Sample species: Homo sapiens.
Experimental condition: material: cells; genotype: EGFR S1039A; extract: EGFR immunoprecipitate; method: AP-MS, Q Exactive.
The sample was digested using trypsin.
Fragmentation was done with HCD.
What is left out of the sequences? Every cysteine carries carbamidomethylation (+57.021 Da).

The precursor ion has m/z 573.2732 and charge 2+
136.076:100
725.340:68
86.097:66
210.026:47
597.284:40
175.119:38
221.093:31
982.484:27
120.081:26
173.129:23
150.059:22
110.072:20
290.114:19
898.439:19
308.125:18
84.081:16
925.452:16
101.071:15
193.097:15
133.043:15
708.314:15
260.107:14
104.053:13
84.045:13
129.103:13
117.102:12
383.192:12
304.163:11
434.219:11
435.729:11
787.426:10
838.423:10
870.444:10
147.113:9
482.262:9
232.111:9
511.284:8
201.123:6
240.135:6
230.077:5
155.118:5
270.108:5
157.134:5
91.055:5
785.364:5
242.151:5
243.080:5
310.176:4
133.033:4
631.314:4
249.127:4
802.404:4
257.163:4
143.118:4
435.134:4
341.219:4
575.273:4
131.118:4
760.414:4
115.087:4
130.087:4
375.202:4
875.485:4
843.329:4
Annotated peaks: 175.119 = y1 | 434.219 = y3 | 597.284 = y4 | 725.340 = y5 | 838.423 = y6 | 925.452 = y7 | 982.484 = y8 | 221.093 = b2 | 308.125 = b3 | 257.163 = y2-NH3 | 708.314 = y5-NH3 | 290.114 = b3-H2O | 193.097 = a2 | 173.129 = int(SI-CO) | 201.123 = int(SI) | 232.111 = int(CV-CO) | 242.151 = int(IQ) | 260.107 = int(CV) | 84.045 = imm(Q-NH3) | 86.097 = imm(L/I) | 101.071 = imm(Q) | 133.043 = imm(C(cam)) | 136.076 = imm(Y)
Top hit: YGSIQYCVR
Chance of being right: 99%
Modified residues: only the fixed ones
Monoisotopic mass: 1144.5335 Da
Mass error: -1.5 ppm
Matched intensity: 61%
Backbone bonds with an ion: 7 of 8
From protein: Arrestin domain-containing protein 4 (ARRDC4, Q8NCT1)
Residues: 135-143
Organism: Homo sapiens
Precursor neutral mass: 1144.532 Da